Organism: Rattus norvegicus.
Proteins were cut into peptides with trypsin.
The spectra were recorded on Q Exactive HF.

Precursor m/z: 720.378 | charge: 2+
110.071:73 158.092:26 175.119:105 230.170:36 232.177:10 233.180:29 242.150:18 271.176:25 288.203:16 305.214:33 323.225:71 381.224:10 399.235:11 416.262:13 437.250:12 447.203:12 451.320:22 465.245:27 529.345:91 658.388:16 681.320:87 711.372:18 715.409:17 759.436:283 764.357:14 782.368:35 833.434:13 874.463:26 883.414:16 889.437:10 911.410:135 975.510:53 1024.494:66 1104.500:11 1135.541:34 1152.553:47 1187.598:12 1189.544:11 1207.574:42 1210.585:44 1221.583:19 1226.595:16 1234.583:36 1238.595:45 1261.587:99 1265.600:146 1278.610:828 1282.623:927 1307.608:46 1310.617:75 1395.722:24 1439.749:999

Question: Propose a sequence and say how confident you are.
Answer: (+304.21)-C(+57.02)TDTELQLR - 99%

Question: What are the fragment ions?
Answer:
- y1, 175.119
- y2, 288.203
- y3, 416.262
- y4, 529.345
- y5, 658.388
- y6, 759.436
- y7, 874.463
- y8, 975.510
- b1, 465.245
- b3, 681.320
- b4, 782.368
- b5, 911.410
- b6, 1024.494
- b7, 1152.553
- y1-17, 158.092
- y2-17, 271.176
- y3-17, 399.235
- b4-18, 764.357
- a1, 437.250
- a5, 883.414
- p-18^2, 711.372
- p, 1439.749
- intact tag, 305.214

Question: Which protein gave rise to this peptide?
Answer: Phosphatidylinositol 3,4,5-trisphosphate-dependent Rac exchanger 1 protein (Prex1, A0A8I6GLR6), residues 1301 to 1309; it is shared, with other genes numbering 1.

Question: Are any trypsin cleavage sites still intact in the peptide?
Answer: It has none.

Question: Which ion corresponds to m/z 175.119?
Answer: The ion y1 gives the peak at m/z 175.119; it corresponds to the last residue (R), charge 1+.

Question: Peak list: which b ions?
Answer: b1, b3, b4, b5, b6 and b7.